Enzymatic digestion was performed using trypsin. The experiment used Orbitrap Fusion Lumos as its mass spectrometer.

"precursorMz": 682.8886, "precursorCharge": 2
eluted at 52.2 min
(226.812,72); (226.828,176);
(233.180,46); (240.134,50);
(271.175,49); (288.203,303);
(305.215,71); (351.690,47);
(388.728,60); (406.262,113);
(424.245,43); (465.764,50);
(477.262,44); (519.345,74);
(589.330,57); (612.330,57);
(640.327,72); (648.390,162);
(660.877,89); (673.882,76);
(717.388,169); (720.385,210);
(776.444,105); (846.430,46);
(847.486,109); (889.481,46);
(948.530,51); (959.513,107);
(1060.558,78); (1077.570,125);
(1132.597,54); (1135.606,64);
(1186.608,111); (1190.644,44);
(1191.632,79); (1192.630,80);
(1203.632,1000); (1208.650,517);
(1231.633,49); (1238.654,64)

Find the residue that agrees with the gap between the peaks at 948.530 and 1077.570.
The step is 129.040; glutamate (E) has residue mass 129.043 and matches it.

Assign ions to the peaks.
y2 (288.203), y5 (589.330), y6 (717.388), y7 (846.430), y8 (959.513), b1 (406.262), b2 (519.345), b3 (648.390), b4 (776.444), b5 (847.486), b6 (948.530), b7 (1077.570), y2-NH3 (271.175), precursor-H2O^2 (673.882), whole tag (305.215)

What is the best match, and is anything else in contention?
1) [+304.2071]-TLEQATEIR: 99%

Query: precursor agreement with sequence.
The mass error is -0.4 ppm, as the calculated m/z is 682.8889.

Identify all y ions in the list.
y2, y5, y6, y7 and y8.

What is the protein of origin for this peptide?
NADH:ubiquinone reductase (non-electrogenic) (ndh, Q6MQX0), residues 131 to 139.

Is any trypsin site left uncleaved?
Zero.